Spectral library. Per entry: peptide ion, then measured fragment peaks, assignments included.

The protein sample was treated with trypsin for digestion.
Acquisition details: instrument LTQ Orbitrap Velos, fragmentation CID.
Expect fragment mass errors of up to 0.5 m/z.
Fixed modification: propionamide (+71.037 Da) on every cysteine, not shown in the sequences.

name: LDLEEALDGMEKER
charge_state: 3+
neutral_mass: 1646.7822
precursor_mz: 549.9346
mz: [157.11, 183.04, 185.11, 229.08, 300.09, 375.21, 425.23, 432.53, 453.28, 470.28, 471.25, 474.06, 489.21, 505.17, 524.90, 526.07, 529.27, 531.36, 532.34, 537.86, 580.50, 589.20, 589.84, 638.56, 639.51, 644.99, 654.00, 671.33, 674.13, 675.03, 710.53, 711.40, 722.64, 731.65, 732.49, 749.48, 759.04, 768.06, 773.06, 788.18]
intensity: [1, 2, 3, 4, 1, 2, 1, 2, 2, 1, 2, 6, 2, 2, 8, 2, 1, 1, 2, 2, 2, 25, 8, 6, 2, 2, 21, 1, 8, 1, 68, 2, 2, 100, 25, 1, 2, 23, 1, 3]
ann: [null, null, null, "b2", null, null, null, null, null, null, null, "y12³⁺", "y8²⁺", null, "y9²⁺", null, null, null, null, null, null, "y10²⁺", null, null, null, null, "y11²⁺", null, null, null, "y12²⁺", null, null, null, null, null, null, "y13²⁺", null, null]
Certainty: high, 99%

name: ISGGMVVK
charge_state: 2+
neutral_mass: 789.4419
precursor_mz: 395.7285
mz: [147.12, 159.13, 173.09, 201.08, 240.19, 295.88, 318.12, 324.21, 328.83, 329.86, 334.41, 338.88, 361.28, 368.27, 370.14, 372.47, 373.37, 374.31, 375.18, 377.21, 378.29, 381.45, 383.61, 384.44, 386.71, 387.87, 389.11, 390.07, 406.99, 407.67, 412.88, 417.28, 420.22, 444.17, 446.00, 452.38, 455.12, 465.11, 471.00, 471.98, 476.09, 480.25, 491.66, 500.61, 504.49, 507.50, 508.78, 518.60, 527.38, 533.34, 536.93, 540.63, 545.36, 588.44, 589.53, 590.39, 591.35, 603.42, 604.44, 644.34, 659.37, 677.38, 678.40, 687.39]
intensity: [2, 1, 14, 25, 1, 1, 2, 2, 1, 2, 1, 3, 3, 1, 14, 1, 2, 1, 1, 1, 4, 1, 12, 3, 52, 2, 7, 2, 5, 2, 12, 1, 4, 2, 4, 2, 1, 1, 2, 1, 2, 1, 1, 3, 1, 1, 3, 2, 5, 3, 2, 2, 1, 1, 4, 100, 9, 3, 2, 3, 4, 63, 6, 4]
ann: [null, null, "a2", "b2", null, null, null, null, null, null, null, null, null, null, null, null, null, null, null, null, null, null, null, null, "precursor-H2O²⁺", null, null, null, null, null, null, null, null, null, null, null, null, null, null, null, null, null, null, null, null, null, null, null, "b6-H2O", "y5", null, null, null, null, null, "y6", "y6 isotope", null, null, "b7", "y7-H2O", "y7", "y7 isotope", null]
Certainty: high, 99%

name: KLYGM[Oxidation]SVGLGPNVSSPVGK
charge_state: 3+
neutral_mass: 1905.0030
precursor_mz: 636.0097
mz: [434.45, 438.16, 442.89, 462.69, 469.32, 471.37, 479.94, 483.49, 487.43, 497.67, 502.70, 511.65, 528.13, 556.59, 562.77, 569.93, 574.37, 575.37, 578.49, 579.56, 583.54, 586.71, 601.46, 606.22, 608.63, 609.46, 614.27, 615.28, 617.62, 618.45, 619.39, 621.71, 624.34, 626.19, 627.09, 627.89, 650.57, 658.66, 667.15, 673.44, 696.18, 701.77, 710.57, 715.11, 753.91, 795.54, 814.83, 815.61, 825.73, 833.27, 843.74, 844.80, 852.30, 879.66, 880.73, 884.55, 885.53, 941.65, 942.69, 965.60, 966.63, 967.65, 1022.64, 1023.66]
intensity: [12, 10, 100, 10, 11, 63, 10, 11, 13, 13, 14, 24, 12, 25, 13, 11, 51, 19, 12, 10, 11, 16, 10, 14, 25, 13, 13, 12, 29, 49, 64, 17, 46, 14, 85, 13, 25, 10, 67, 18, 11, 11, 13, 16, 10, 14, 57, 68, 10, 15, 24, 11, 36, 13, 14, 37, 18, 25, 11, 35, 17, 11, 48, 19]
ann: [null, null, "y9²⁺", null, "y5-H2O", "y10²⁺", null, "b9²⁺", "y5", null, null, null, "y11²⁺", "y12²⁺", null, null, "y6", "y6 isotope", null, null, null, null, null, null, null, null, null, null, "b12²⁺", null, null, null, null, null, null, null, null, null, "b13²⁺", "y7", null, null, "b14²⁺", null, "b15²⁺", "b7", null, null, null, "y17²⁺", null, null, "b17²⁺", null, "b18²⁺ or y18-H2O²⁺", "y9", "y9 isotope", "y10", "y10 isotope", "b9", "b9 isotope", null, "b10", "b10 isotope"]
Certainty: high, 99%